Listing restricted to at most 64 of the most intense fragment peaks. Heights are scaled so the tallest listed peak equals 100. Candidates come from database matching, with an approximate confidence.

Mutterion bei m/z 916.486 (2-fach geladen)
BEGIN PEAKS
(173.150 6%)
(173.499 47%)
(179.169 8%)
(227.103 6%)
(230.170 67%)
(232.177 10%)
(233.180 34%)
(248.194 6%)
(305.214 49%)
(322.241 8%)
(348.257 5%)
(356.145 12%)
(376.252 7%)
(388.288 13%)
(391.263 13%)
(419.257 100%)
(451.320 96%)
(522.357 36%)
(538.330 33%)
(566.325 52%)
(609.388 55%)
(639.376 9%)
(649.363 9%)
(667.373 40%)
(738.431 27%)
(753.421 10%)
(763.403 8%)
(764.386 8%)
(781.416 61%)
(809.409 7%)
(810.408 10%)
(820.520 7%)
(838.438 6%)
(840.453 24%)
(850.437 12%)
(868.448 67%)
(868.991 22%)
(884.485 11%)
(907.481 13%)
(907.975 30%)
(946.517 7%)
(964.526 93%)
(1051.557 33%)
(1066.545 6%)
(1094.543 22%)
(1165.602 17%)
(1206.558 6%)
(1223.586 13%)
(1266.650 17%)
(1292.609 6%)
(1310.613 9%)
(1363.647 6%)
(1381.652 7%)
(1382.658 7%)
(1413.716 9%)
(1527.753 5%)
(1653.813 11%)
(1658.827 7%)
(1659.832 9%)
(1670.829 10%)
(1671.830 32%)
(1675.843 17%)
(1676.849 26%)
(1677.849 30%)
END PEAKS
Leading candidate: [TMTpro]-NFTNSPEESAK[TMTpro] [almost certain]
Mods: a TMTpro tag on the N-terminus and a TMTpro tag on K11
Formula: C67[13C]14H128N16[15N]4O27
Calculated monoisotopic mass: 1830.9609 Da
Backbone bonds with an ion: 9 of 10
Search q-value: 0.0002
Protein: Protein IMPACT (Impact, Q5GFD9)
Protein positions: 291-301
Species: Rattus norvegicus
Peak identities: 451.320 is y1, 522.357 is y2, 609.388 is y3, 738.431 is y4, 964.526 is y6, 1051.557 is y7, 1165.602 is y8, 1266.650 is y9, 1413.716 is y10, 419.257 is b1, 566.325 is b2, 667.373 is b3, 781.416 is b4, 868.448 is b5, 1094.543 is b7, 1223.586 is b8, 1310.613 is b9, 1381.652 is b10, 946.517 is y6-H2O, 649.363 is b3-H2O, 763.403 is b4-H2O, 764.386 is b4-NH3, 850.437 is b5-H2O, 1206.558 is b8-NH3, 1292.609 is b9-H2O, 1363.647 is b10-H2O, 391.263 is a1, 538.330 is a2, 639.376 is a3, 753.421 is a4, 840.453 is a5, 1066.545 is a7, 907.481 is precursor-H2O^2, 907.975 is precursor-NH3^2, 227.103 is internal PE, 356.145 is internal PEE, 305.214 is intact tag, 1382.658 is b10 13C

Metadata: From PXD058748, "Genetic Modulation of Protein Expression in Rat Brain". The analysed material came from Rattus norvegicus. Experimental condition: material: whole brain. Digestion enzyme: trypsin. Instrument = Orbitrap Fusion; fragmentation = HCD.